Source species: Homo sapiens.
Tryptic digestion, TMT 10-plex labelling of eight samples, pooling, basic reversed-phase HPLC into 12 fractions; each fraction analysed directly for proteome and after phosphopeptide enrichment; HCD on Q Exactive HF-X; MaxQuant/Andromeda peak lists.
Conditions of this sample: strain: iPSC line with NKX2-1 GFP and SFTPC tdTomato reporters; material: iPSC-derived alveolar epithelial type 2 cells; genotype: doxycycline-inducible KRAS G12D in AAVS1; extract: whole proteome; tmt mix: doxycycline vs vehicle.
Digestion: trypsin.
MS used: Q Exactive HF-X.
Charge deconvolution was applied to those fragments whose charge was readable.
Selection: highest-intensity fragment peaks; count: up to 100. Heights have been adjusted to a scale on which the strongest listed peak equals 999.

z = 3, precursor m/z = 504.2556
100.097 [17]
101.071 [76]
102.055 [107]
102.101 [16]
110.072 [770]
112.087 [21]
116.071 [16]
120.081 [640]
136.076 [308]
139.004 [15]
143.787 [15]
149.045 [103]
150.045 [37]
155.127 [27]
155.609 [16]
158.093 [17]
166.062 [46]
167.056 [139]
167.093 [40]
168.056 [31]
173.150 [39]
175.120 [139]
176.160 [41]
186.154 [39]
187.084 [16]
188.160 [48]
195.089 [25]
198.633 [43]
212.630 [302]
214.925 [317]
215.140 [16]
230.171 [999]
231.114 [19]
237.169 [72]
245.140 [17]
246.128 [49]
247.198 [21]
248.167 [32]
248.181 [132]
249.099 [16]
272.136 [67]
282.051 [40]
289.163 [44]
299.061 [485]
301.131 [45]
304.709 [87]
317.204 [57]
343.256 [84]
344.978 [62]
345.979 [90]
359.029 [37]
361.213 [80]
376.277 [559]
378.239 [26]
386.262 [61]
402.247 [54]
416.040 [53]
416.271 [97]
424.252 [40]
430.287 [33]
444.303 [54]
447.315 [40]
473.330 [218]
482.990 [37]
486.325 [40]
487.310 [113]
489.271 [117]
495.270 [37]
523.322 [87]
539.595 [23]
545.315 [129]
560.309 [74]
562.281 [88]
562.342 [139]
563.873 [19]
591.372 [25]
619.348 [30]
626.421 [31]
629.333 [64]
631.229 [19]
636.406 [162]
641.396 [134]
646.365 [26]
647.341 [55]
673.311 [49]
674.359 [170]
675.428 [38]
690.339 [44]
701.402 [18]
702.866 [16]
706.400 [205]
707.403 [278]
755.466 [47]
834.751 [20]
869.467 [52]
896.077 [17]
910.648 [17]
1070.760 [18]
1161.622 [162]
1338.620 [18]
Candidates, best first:
  [TMT6plex]-SVEEFQC[Carbamidomethyl]LNR: high
Mods: a TMT 6/10/11-plex tag on the N-terminus and carbamidomethylation on C7
Precursor error: +0.1 ppm
Share of listed intensity explained: 29%
Backbone bonds with an ion: 9 of 9
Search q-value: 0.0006
Precursor neutral mass: 1509.745 Da
Fragment ions:
101.071 immonium Q
102.055 immonium E
112.087 immonium R-NH3
120.081 immonium F
158.093 y1-NH3+
175.120 y1+
230.171 cleaved tag
272.136 y2-NH3+
289.163 y2+
317.204 b1+
402.247 y3+
416.271 b2+
545.315 b3+
562.281 y4+
646.365 a4+
673.311 y5-NH3+
674.359 b4+
690.339 y5+